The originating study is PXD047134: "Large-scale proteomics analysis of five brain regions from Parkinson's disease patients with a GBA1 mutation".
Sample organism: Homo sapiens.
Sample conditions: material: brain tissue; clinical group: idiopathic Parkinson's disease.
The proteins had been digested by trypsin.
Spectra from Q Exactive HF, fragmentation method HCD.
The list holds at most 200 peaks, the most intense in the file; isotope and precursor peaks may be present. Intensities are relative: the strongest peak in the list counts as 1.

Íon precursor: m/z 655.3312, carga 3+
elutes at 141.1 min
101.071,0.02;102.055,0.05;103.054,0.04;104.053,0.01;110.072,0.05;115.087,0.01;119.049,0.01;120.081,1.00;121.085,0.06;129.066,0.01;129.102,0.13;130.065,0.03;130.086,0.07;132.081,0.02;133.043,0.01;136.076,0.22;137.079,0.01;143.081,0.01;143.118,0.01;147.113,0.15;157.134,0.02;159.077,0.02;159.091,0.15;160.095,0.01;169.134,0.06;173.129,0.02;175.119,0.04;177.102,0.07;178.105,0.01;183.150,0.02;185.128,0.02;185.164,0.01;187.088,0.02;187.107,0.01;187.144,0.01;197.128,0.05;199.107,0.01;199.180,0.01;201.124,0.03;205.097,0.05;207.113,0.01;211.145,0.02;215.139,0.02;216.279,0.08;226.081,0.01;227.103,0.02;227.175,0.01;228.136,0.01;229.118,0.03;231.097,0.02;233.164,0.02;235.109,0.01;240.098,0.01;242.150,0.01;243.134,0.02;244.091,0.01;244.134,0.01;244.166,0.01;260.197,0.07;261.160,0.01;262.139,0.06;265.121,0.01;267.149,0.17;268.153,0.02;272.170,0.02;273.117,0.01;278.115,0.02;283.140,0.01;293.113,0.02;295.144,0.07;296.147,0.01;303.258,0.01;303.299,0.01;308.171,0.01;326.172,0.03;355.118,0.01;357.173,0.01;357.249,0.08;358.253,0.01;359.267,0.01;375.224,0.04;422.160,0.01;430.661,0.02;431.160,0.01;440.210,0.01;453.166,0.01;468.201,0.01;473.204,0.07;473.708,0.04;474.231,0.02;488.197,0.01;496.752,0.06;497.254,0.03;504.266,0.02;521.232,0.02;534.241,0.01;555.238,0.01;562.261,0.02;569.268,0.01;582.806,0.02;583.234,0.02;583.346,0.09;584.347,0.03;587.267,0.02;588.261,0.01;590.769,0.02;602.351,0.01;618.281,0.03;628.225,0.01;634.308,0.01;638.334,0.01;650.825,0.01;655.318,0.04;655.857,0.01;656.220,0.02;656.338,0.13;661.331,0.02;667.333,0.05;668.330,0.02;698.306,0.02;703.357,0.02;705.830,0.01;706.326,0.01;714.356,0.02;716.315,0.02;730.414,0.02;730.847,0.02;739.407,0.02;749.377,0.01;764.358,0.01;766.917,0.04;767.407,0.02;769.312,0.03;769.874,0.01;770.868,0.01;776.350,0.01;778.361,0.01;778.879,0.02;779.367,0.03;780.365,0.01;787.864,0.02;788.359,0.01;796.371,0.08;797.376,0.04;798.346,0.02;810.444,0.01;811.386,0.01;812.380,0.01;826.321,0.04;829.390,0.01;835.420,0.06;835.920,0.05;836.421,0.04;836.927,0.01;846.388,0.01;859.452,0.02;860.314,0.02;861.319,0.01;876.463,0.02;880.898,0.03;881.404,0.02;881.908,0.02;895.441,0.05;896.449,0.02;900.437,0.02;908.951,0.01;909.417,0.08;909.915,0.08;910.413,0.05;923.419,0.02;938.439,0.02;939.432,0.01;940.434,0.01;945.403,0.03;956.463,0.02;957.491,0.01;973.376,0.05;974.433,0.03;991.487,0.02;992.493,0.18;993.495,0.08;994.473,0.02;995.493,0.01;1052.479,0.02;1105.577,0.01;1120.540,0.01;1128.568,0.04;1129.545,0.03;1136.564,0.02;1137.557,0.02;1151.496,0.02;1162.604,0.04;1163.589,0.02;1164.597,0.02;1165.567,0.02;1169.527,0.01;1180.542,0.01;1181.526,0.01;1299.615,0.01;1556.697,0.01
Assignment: FFLENGKHDEAWMVLK
Assignment confidence: 0.99
Also possible: n/a
Mods: none; Calculated monoisotopic mass: 1962.9662 Da; Bond coverage: 9 of 15
Fragment assignments: 147.113 [y1]; 260.197 [y2]; 359.267 [y3]; 876.463 [y7]; 991.487 [y8]; 714.356 [y12^2]; 778.879 [y13^2]; 835.420 [y14^2]; 908.951 [y15^2]; 295.144 [b2]; 129.102 [y1-H2O]; 130.086 [y1-NH3]; 769.874 [y13-H2O^2]; 956.463 [b8-NH3]; 900.437 [b15-H2O^2]; 267.149 [a2]; 102.055 [imm E]; 104.053 [imm M]; 110.072 [imm H]; 120.081 [imm F]; 159.091 [imm W]; 121.085 [imm F 13C]; 160.095 [imm W 13C]; 268.153 [a2 13C]; 296.147 [b2 13C]; 835.920 [y14^2 13C]; 836.421 [y14^2 13C2]; 836.927 [y14^2 13C3]